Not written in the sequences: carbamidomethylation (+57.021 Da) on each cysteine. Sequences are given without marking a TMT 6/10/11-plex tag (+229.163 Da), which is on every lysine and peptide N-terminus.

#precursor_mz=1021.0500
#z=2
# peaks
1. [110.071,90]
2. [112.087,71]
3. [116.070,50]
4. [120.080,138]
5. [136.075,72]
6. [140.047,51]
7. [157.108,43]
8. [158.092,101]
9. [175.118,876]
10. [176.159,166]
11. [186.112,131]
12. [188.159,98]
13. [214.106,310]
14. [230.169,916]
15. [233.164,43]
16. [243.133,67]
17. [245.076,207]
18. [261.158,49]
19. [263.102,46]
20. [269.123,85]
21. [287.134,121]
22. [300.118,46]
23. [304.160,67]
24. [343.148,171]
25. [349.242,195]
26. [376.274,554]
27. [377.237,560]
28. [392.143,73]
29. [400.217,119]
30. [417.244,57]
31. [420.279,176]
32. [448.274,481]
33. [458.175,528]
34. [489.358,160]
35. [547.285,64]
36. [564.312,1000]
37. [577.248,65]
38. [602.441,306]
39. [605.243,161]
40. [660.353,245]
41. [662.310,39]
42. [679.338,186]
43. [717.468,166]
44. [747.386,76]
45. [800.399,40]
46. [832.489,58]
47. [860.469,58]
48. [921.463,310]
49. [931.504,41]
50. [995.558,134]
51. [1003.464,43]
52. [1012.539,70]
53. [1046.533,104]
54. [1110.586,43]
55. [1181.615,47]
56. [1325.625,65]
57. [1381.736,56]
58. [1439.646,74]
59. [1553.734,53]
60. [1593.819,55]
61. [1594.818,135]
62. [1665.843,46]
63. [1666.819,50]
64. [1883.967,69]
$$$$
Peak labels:
  376.27 y1
  489.36 y2
  602.44 y3
  717.47 y4
  832.49 y5
  995.56 y6
  1110.59 y7
  1181.62 y8
  1381.74 y10
  1593.82 y12
  377.24 b1
  448.27 b2
  660.35 b4
  747.39 b5
  860.47 b6
  931.50 b7
  1046.53 b8
  1439.65 b11
  547.29 y7-NH3(2+)
  349.24 a1
  420.28 a2
  1012.54 precursor-NH3(2+)
  300.12 internal PDS
  120.08 Imm-F
  136.08 Imm-Y
  230.17 intact tag
Leading candidate: FAPDSLADYDDLIK 0.99
Modified residues: only the fixed ones
Chemical formula: C88[13C]8H147N17[15N]2O29
Theoretical neutral mass: 2040.0821 Da
Share of listed intensity explained: 45%
Cleavages seen: 12 of 13
Protein: Deleted in lung and esophageal cancer protein 1 Ig-like domain-containing protein (NEMVEDRAFT_v1g240209, A7RRN0)
Residues: 367-380
Protein's organism: Nematostella vectensis
Observed mass: 2040.085 Da

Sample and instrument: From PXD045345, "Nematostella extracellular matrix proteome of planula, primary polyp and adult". Biological source: Nematostella vectensis. Experimental condition: material: decellularized mesoglea (extracellular matrix). Protein digestion was performed with trypsin. Tandem mass spectra were obtained on Q Exactive.